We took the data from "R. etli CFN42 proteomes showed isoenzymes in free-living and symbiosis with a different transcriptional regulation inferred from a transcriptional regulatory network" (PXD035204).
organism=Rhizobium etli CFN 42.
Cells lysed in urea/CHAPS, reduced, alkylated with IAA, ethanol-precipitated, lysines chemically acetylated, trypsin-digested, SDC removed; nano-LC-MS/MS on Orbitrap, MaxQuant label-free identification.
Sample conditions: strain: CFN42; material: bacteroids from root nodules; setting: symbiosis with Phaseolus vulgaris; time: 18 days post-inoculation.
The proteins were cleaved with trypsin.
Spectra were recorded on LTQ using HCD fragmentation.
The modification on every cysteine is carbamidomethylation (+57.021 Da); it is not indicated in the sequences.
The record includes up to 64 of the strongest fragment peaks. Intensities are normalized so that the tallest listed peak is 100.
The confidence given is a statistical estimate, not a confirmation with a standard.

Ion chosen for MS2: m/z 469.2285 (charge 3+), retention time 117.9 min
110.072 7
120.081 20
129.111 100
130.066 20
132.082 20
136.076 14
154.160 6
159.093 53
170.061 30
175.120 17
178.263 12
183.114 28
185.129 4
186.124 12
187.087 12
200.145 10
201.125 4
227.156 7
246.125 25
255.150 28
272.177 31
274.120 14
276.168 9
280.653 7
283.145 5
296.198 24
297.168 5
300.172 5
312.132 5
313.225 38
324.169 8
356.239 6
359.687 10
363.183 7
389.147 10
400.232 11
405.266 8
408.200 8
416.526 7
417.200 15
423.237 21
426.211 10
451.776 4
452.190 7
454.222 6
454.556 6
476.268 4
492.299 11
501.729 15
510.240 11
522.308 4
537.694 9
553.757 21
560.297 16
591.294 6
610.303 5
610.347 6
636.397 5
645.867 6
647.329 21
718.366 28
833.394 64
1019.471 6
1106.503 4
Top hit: WLSWDASHFTR 99%
Elemental formula: C66H88N18O17 | Theoretical neutral mass: 1404.6575 Da | Precursor error: +4.4 ppm | Share of listed intensity explained: 50% | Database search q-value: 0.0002 | Protein: Glutathione S-transferase protein (gstch5, Q2KBA4) | Position in protein: 92-102 | Taxon: Rhizobium etli | Precursor neutral mass: 1404.664 Da | Order not shown by the fragments: none
Labelled peaks:
mz,ion
175.120,y(1)
276.168,y(2)
423.237,y(3)
560.297,y(4)
280.653,y(4) 2+
647.329,y(5)
324.169,y(5) 2+
718.366,y(6)
359.687,y(6) 2+
833.394,y(7)
417.200,y(7) 2+
1019.471,y(8)
510.240,y(8) 2+
1106.503,y(9)
553.757,y(9) 2+
610.303,y(10) 2+
300.172,b(2)
501.729,y(8)-NH3 2+
272.177,a(2)
183.114,internal LS-H2O
201.125,internal LS
246.125,internal SW-CO
274.120,internal SW
389.147,internal SWD
110.072,imm(H)
120.081,imm(F)
159.093,imm(W)